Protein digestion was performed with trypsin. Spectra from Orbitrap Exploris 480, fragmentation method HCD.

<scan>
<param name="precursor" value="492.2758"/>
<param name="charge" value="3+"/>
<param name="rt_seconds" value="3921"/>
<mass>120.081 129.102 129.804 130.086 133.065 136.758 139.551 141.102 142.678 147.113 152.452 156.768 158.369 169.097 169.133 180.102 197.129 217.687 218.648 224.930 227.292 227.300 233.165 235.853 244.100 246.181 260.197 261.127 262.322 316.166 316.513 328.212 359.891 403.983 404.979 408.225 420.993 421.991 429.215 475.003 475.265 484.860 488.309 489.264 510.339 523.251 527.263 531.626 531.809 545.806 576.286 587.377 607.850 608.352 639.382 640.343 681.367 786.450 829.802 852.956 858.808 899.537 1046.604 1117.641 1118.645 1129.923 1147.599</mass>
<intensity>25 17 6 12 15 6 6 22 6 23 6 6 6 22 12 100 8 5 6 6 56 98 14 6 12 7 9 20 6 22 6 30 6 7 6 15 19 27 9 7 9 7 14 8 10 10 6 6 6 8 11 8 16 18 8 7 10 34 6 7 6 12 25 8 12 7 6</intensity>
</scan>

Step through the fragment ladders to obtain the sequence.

Precursor record: m/z 492.2758 | charge 3+ | neutral mass 1473.806 Da.

y series | from C-terminus | start H2O + H+ (19.018):
y1 147.113: +128.095 = K
y2 260.197: +113.084 = L/I
y4 510.339: +250.142 = tentatively H + L/I, order unknown
y5 639.382: +129.043 = E
y6 786.450: +147.068 = F
y7 899.537: +113.087 = L/I
y8 1046.604: +147.067 = F
y9 1117.641: +71.037 = A
Last y -> MH+ (whole peptide): 357.17 = a gap, left open

Reading from the N-terminal end, the b series starts at a proton (1.007):
b2 261.127: +260.120 = tentatively L/I + M(+15.99), or P + Y, order unknown
b4 429.215: +168.088 = tentatively A + P, order unknown
b5 576.286: +147.071 = F

From b 261.127, y 1117.641 and the neutral mass: 97.05 = P

Putting the steps together: <260.120>PAFLFE<250.142>LK. This is not a full sequence. Read L as L or I.

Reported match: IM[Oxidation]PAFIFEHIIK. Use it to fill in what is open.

IM[Oxidation] weighs 260.119, for the gap of 260.120.
HI weighs 250.143, for the gap of 250.142.
The whole peptide comes to 1473.805 Da, against 1473.806 measured.

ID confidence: very high
Peak assignments:
  147.113 y1 +K
  260.197 y2 +I
  510.339 y4 +HI
  639.382 y5 +E
  786.450 y6 +F
  899.537 y7 +I
  1046.604 y8 +F
  1117.641 y9 +A
  607.850 y10++ +P
  681.367 y11++ +M[Oxidation]
  261.127 b2 +IM[Oxidation]
  429.215 b4 +PA
  576.286 b5 +F
  129.102 y1-H2O
  130.086 y1-NH3
  197.129 b2-CH4SO
  316.166 internal PAF
  527.263 internal IFEH
  120.081 imm(F)
  608.352 y10++ isotope